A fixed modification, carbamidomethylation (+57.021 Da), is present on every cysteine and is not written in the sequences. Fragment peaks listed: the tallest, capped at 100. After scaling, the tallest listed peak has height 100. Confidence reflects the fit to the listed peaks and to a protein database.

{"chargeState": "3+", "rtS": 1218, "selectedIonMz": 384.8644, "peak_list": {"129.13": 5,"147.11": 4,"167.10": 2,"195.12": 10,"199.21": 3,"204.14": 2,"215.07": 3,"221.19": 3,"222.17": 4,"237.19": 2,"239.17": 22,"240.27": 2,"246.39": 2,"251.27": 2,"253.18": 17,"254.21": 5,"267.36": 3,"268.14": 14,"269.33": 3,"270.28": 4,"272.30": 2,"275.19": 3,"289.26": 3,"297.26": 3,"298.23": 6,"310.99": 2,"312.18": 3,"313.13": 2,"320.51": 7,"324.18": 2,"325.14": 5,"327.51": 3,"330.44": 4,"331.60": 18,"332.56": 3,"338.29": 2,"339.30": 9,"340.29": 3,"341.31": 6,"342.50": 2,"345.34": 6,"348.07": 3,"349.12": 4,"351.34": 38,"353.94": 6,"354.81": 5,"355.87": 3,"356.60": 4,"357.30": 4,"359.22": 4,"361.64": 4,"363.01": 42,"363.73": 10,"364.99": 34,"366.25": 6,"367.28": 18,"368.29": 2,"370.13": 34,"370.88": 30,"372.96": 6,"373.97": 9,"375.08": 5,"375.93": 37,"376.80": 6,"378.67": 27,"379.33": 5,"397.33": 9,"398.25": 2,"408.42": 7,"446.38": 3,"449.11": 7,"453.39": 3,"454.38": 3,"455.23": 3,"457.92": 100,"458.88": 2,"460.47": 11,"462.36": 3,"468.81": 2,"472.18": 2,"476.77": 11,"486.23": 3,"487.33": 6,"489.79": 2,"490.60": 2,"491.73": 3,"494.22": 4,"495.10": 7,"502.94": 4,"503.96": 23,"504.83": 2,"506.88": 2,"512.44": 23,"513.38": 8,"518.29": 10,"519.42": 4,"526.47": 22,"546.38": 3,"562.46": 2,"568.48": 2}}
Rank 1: THVRFDYSK
ID confidence: very strong
Mods: none
Molecular formula: C52H77N15O15
Error: -0.9 ppm
Intensity explained: 36%
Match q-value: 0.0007
Protein's organism: Bacillus subtilis
Neutral mass: 1151.571 Da
Order not shown by the fragments: R4-F5
Annotated peaks:
ion	m/z
y7 2+	457.92
y8 3+	351.34
b6 2+	378.67
b8 2+	503.96
y4	512.44
b2	239.17
y8 2+	526.47
b6 3+	253.18
b7 2+	460.47
y3	397.33
y4 13C	513.38
b3	338.29
y3 13C	398.25

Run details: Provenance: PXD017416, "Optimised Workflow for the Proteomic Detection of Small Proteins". Sample organism: Bacillus subtilis subsp. subtilis str. 168. The sample: strain: 168 trp+; material: cells; extract: Lys-C digest; method: LTQ Orbitrap Elite, CID. Fragmentation was done with CID. MS2 resolution: low (0.5 m/z tolerance).